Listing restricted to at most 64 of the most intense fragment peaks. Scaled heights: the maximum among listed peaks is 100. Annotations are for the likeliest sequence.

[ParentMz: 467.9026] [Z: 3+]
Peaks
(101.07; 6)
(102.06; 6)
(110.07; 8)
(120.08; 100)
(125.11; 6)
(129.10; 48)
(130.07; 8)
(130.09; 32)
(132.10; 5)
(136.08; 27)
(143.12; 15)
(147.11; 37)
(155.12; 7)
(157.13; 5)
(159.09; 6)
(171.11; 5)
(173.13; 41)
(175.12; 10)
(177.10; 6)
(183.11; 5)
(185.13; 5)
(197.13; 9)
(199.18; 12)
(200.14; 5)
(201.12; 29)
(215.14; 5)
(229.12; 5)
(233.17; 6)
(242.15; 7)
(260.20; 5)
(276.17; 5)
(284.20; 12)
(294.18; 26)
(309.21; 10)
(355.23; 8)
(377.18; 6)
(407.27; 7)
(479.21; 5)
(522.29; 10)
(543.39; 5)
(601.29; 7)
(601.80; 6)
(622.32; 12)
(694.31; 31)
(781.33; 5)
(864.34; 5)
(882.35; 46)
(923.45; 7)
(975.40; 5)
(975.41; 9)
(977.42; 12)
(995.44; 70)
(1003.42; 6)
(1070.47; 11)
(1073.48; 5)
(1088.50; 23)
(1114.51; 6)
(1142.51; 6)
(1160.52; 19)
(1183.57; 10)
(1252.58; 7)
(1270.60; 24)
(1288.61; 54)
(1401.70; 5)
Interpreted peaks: 147.11 y1, 294.18 y2, 407.27 y3, 522.29 y4, 975.41 y9, 1088.50 y10, 601.29 y11^2, 1288.61 y12, 201.12 b2, 694.31 b7, 995.44 b10, 129.10 y1-H2O, 130.09 y1-NH3, 276.17 y2-H2O, 479.21 y9-H2O^2, 1070.47 y10-H2O, 1183.57 y11-H2O, 1270.60 y12-H2O, 183.11 b2-H2O, 977.42 b10-H2O, 173.13 a2, 1401.70 parent, 143.12 int LG-CO, 171.11 int LG, 229.12 int DI, 284.20 int LLG, 120.08 imm F
Assignment: LSLLGGDSVDIFK with a calcium ion in place of two protons (+37.947 Da) (unlocalised) - 90%
Protein: Bile salt-activated lipase (Cel, Q64285)
Location: 40-52
Organism: Mus musculus

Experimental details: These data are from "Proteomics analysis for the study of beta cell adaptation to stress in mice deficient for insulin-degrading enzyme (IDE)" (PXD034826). Sample source (organism): Mus musculus. Recorded for this sample: strain: NOD; material: pancreatic islets. Digestion protease: trypsin. The instrument used was timsTOF. Processing: isotope clusters collapsed and converted to charge 1; other peaks left as measured.